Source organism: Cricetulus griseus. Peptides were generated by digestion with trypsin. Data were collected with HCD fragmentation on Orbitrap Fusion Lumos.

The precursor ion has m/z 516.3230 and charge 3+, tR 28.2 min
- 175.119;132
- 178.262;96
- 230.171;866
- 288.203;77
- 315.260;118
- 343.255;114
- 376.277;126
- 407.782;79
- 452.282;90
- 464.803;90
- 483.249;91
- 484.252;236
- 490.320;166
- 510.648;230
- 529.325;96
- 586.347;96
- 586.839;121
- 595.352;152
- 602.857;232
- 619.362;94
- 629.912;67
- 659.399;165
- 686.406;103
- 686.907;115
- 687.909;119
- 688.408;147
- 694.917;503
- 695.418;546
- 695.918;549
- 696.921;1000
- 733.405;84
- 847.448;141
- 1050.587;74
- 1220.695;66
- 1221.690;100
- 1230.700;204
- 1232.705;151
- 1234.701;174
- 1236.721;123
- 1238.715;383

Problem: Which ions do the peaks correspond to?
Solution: 230.171 -> whole tag, 602.857 -> y6(2+), 510.648 -> prec-17(3+), 490.320 -> y2, 847.448 -> y5, 376.277 -> y1, 315.260 -> a1, 343.255 -> b1, 586.347 -> b6(2+), 529.325 -> b5(2+), 619.362 -> y3, 464.803 -> b4(2+), 733.405 -> y4, 407.782 -> b3(2+)

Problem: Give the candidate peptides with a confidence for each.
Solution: [+229.1629]-IK[+229.1629]NNENK[+229.1629]
How sure: 99%

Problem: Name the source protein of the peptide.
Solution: mRNA cap guanine-N(7) methyltransferase (Rnmt, A0A8C2QPL7), residues 385 to 391 (not unique: other genes encoding it, 2).

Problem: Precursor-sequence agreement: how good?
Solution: Calc. m/z 516.3222, error +1.6 ppm.

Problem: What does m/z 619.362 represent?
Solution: Peak at m/z 619.362, assigned y3: the last 3 residues (ENK), charge 1+.

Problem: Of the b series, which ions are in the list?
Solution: b1, b3, b4, b5 and b6.